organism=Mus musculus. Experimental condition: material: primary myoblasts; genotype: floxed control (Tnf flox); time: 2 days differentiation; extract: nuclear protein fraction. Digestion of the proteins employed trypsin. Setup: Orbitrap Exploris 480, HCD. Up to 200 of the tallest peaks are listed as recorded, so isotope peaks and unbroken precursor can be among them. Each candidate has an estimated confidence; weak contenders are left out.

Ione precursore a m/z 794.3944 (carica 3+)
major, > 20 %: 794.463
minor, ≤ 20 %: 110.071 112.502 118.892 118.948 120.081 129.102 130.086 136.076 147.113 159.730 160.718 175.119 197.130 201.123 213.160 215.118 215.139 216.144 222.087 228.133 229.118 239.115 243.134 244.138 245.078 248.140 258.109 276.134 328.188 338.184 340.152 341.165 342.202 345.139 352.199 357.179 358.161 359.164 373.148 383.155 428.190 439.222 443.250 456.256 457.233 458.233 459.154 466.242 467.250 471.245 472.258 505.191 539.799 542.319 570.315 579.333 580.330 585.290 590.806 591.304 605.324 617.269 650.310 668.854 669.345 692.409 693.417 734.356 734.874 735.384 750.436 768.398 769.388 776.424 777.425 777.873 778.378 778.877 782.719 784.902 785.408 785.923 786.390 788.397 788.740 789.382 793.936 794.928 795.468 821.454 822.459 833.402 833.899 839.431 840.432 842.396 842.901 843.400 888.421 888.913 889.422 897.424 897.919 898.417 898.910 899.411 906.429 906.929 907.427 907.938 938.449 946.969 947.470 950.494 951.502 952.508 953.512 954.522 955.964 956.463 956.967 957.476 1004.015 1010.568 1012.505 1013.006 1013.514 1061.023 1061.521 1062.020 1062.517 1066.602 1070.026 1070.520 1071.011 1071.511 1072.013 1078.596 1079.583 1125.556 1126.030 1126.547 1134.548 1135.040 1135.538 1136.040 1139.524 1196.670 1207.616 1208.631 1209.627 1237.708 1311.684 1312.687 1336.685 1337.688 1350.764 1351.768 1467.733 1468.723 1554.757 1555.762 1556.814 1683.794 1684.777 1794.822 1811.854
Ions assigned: 136.076 [imm. Y] | 175.119 [y1] | 201.123 [int DL-CO] | 213.160 [int LV] | 215.139 [a2] | 216.144 [a2 13C] | 228.133 [int VQ] | 229.118 [int DL] | 243.134 [b2] | 244.138 [b2 13C] | 245.078 [int ED] | 258.109 [int QE] | 328.188 [int DLV] | 338.184 [y2] | 340.152 [b3-H2O] | 345.139 [int QES] | 357.179 [int VQE] | 358.161 [b3] | 359.164 [b3 13C] | 443.250 [a4] | 457.233 [int EDLV] | 458.233 [int EDLV 13C] | 466.242 [y3] | 471.245 [b4] | 539.799 [y8++] | 542.319 [a5] | 570.315 [b5] | 579.333 [y4] | 692.409 [y5] | 693.417 [y5 13C] | 734.356 [y11++] | 777.873 [y12++] | 778.378 [y12++ 13C] | 778.877 [y12++ 13C2] | 788.397 [precursor-H2O+++] | 821.454 [y6] | 822.459 [y6 13C] | 833.402 [y13-H2O++] | 833.899 [y13-H2O++ 13C] | 842.396 [y13++] | 842.901 [y13++ 13C] | 843.400 [y13++ 13C2] | 897.424 [b8-NH3] | 897.919 [y14-NH3++] | 898.417 [y14-NH3++ 13C] | 906.429 [y14++] | 906.929 [y14++ 13C] | 907.427 [y14++ 13C2] | 946.969 [y15-H2O++] | 947.470 [y15-H2O++ 13C] | 950.494 [y7] | 951.502 [y7 13C] | 952.508 [y7 13C2] | 953.512 [y7 13C3] | 955.964 [y15++] | 956.463 [y15++ 13C] | 956.967 [y15++ 13C2] | 957.476 [y15++ 13C3] | 1012.505 [y16++] | 1013.006 [y16++ 13C] | 1013.514 [y16++ 13C2] | 1061.023 [y17-H2O++] | 1061.521 [y17-NH3++] | 1062.020 [y17-NH3++ 13C] | 1062.517 [y17-NH3++ 13C2] | 1070.026 [y17++] | 1070.520 [y17++ 13C] | 1078.596 [y8] | 1126.030 [y18-NH3++] | 1134.548 [y18++] | 1135.040 [y18++ 13C] | 1135.538 [y18++ 13C2] | 1136.040 [y18++ 13C3] | 1336.685 [y10] | 1337.688 [y10 13C] | 1467.733 [y11] | 1554.757 [y12] | 1555.762 [y12 13C] | 1683.794 [y13] | 1794.822 [y14-NH3] | 1811.854 [y14]
Sequences that fit:
1. LEDLVQESMEEKEELLQYR - secure, 99%
Chemical formula: C102H165N25O38S
Theoretical neutral mass: 2380.1468 Da
Explained intensity: 58%
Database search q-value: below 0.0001
Protein's organism: Mus musculus
Precursor neutral mass: 2380.161 Da
Order taken from the database: none